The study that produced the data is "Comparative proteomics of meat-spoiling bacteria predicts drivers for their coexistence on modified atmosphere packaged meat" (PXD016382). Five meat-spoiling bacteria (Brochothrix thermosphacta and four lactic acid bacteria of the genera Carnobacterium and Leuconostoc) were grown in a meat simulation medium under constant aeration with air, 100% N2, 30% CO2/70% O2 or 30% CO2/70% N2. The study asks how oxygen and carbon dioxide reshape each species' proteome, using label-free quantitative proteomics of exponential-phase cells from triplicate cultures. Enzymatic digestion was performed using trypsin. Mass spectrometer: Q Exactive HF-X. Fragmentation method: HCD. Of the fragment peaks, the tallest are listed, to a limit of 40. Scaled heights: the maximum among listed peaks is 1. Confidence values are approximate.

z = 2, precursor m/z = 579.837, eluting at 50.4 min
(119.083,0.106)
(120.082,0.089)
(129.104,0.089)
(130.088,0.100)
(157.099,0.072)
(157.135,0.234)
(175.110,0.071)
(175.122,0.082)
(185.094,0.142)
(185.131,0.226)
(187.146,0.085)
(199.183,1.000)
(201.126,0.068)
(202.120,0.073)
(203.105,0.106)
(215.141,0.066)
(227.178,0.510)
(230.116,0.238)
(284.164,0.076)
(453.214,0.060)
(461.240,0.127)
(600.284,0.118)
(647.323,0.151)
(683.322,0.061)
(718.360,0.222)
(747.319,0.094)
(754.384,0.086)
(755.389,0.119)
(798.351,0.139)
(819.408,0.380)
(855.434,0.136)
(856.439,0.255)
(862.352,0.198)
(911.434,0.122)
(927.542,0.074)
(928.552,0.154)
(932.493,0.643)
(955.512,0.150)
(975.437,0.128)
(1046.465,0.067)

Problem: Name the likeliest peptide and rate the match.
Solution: LILTAWNAEK, high, 99%

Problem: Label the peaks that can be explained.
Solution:
* 199.183 = a2
* 932.493 = y8
* 227.178 = b2
* 819.408 = y7
* 718.360 = y6
* 647.323 = y5
* 461.240 = y4
* 130.088 = y1-NH3
* 129.104 = y1-H2O
* 187.146 = internal LT-CO
* 215.141 = internal LT
Looks chimeric with: LALDM(ox)FYDR (2+), giving y1 175.122, b2 185.131, y3 453.214, y4 600.284, y5 747.319, y6 862.352, y7 975.437